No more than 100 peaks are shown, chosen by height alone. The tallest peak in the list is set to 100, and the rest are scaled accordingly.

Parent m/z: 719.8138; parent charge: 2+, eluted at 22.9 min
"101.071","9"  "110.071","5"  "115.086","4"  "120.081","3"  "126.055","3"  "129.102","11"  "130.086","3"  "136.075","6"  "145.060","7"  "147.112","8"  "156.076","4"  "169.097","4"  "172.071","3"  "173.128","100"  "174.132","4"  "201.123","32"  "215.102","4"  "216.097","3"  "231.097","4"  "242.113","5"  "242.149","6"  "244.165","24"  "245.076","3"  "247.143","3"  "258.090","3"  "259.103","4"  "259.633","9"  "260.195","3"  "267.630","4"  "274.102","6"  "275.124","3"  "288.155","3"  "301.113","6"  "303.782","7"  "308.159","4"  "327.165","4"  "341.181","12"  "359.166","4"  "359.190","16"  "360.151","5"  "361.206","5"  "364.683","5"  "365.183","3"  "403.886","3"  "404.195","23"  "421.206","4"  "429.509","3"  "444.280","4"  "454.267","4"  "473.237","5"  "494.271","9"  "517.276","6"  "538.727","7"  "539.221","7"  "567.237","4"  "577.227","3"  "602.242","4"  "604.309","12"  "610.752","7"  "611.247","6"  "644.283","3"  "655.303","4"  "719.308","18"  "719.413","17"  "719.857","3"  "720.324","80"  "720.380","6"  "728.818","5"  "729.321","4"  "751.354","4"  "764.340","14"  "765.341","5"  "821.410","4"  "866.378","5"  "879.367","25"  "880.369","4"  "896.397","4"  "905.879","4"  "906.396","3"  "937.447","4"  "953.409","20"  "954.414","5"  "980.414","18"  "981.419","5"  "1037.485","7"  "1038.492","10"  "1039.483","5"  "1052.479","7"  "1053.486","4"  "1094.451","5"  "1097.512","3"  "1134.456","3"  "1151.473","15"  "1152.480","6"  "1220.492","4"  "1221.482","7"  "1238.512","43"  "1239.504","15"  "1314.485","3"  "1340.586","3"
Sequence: SISGNTDC[Carbamidomethyl]SLC[Carbamidomethyl]PK - 99%
Modifications: carbamidomethylation on C8 and carbamidomethylation on C11; Formula: C56H95N17O23S2; Theoretical neutral mass: 1437.6228 Da; Share of listed intensity explained: 50%; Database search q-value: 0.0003
Peak assignments: 173.128 is a2, 1238.512 is y11, 201.123 is b2, 879.367 is y7, 244.165 is y2, 404.195 is y3, 980.414 is y8, 1151.473 is y10, 764.340 is y6, 604.309 is y5, 129.102 is y1-H2O, 147.112 is y1, 1221.482 is y11-NH3, 539.221 is y9-NH3(2+), 538.727 is y9-H2O(2+), 610.752 is y11-H2O(2+), 145.060 is internal SG, 517.276 is y4, 611.247 is y11-NH3(2+), 1152.480 is y10 iso1, 765.341 is y6 iso1, 1094.451 is y9, 360.151 is internal SGNT, 981.419 is y8 iso1, 259.103 is internal SGN, 327.165 is b4-H2O, 1220.492 is y11-H2O, 567.237 is y10-H2O(2+), 880.369 is y7 iso1, 174.132 is a2 iso1, 130.086 is y1-NH3, 288.155 is b3, 216.097 is internal NT, 172.071 is internal GN, 1134.456 is y10-NH3, 258.090 is internal C[Carbamidomethyl]P

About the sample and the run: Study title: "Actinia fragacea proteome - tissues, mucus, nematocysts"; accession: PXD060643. The sample under study is from Actinia fragacea. Sample conditions: extract: SDT buffer protein extract, trypsin digest. Digestion enzyme: trypsin. Acquisition details: instrument Q Exactive HF, fragmentation HCD.